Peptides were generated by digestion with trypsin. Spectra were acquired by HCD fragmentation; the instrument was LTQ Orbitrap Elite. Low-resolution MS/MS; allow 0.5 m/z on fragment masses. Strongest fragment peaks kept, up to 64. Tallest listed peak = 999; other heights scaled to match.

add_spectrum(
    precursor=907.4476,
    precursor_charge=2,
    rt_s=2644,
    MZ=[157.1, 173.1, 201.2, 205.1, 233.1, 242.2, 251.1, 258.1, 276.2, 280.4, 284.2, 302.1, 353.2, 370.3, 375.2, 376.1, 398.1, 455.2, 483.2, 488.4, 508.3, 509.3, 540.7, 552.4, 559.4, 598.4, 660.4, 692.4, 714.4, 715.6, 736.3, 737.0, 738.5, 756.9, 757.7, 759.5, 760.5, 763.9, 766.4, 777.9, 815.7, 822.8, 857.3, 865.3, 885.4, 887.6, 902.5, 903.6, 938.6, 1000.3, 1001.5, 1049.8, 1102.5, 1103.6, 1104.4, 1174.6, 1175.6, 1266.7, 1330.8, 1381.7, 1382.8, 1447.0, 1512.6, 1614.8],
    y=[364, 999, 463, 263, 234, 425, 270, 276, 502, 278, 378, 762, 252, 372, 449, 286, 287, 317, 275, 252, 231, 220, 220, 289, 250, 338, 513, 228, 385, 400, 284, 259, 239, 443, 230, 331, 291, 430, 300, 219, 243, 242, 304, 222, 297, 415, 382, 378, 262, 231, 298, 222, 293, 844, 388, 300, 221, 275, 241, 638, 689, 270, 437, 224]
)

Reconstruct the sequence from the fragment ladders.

Neutral precursor mass: 1812.881 Da, from m/z 907.4476 at charge 2+.

The y series goes from the C-terminus, and its starting value is water plus a proton (19.018):
y2 276.2: +257.2 = maybe A + W, or E + K/Q, or R + T; order not shown
y3 375.2: +99.0 = V
y4 488.4: +113.2 = L/I
y5 559.4: +71.0 = A
y6 660.4: +101.0 = T
y7 759.5: +99.1 = V
y8 887.6: +128.1 = K/Q
y10 1103.6: +216.0 = maybe C + L/I, or D + T, or E + S; order not shown
y11 1266.7: +163.1 = Y
y12 1381.7: +115.0 = D
y13 1512.6: +130.9 = M
From the last y ion to the whole peptide (MH+): 301.3 = maybe D + W; order not shown

From the N-terminus, the b series, with one proton (1.007) as its origin:
b2 201.2: +200.2 = maybe A + E, or C + P, or L/I + S, or T + V; order not shown
b3 302.1: +100.9 = T

Together the steps give <200.2>TMDY<216.0>(K/Q)VTALV<257.2>, with each open stretch written as its mass. L = Leu or Ile.

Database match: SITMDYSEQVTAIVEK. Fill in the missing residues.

The gap of 200.2 is SI, calculated 200.116.
The gap of 216.0 is SE, calculated 216.075.
The gap of 257.2 is EK, calculated 257.138.
The peptide's calculated mass is 1812.882 Da.

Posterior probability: 99%
Peak identities: 276.2 y2; 375.2 y3; 488.4 y4; 559.4 y5; 660.4 y6; 759.5 y7; 887.6 y8; 1103.6 y10; 552.4 y10 2+; 1266.7 y11; 1381.7 y12; 1512.6 y13; 756.9 y13 2+; 201.2 b2; 302.1 b3; 258.1 y2-H2O; 284.2 b3-H2O; 173.1 a2; 1104.4 y10 M+1; 1382.8 y12 M+1